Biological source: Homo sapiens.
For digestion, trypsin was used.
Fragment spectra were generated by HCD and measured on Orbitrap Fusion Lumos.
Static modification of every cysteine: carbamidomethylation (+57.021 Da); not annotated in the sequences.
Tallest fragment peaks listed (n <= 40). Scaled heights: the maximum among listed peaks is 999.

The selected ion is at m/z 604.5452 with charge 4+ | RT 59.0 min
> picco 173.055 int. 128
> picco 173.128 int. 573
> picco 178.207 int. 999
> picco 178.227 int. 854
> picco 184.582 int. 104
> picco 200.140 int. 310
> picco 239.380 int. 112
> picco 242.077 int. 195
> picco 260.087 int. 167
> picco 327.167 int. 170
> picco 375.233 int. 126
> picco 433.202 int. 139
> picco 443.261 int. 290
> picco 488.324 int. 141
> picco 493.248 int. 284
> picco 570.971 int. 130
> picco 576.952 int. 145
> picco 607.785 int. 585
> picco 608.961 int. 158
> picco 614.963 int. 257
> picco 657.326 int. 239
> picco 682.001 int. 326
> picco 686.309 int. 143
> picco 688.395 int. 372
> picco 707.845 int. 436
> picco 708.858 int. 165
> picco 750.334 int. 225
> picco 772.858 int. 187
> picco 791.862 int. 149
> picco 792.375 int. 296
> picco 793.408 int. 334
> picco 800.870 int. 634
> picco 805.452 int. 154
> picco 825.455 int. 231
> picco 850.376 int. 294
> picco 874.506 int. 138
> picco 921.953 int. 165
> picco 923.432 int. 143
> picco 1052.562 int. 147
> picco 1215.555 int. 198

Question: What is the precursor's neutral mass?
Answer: Using (m/z − 1.00728) × 4, the mass is 2414.152 Da.

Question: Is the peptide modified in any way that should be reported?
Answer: Yes: a diglycine remnant of ubiquitin on K7.

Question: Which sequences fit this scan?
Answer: GDSLSLK(gg)GETVNDCHAEIISR (99%)

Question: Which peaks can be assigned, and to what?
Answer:
ion	m/z
b2+	173.055
b3-H2O+	242.077
b3+	260.087
y3+	375.233
internal-SLK(gg)	443.261
y4+	488.324
y8++	493.248
y10++	607.785
y15+++	614.963
y11++	657.326
y6+	688.395
y12++	707.845
y14-H2O++	791.862
y14-NH3++	792.375
y14++	800.870
y7+	825.455
y15++	921.953

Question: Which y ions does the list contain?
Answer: y3, y4, y6, y7, y8, y10, y11, y12, y14 and y15.

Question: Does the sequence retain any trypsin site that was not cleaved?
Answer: Zero missed sites.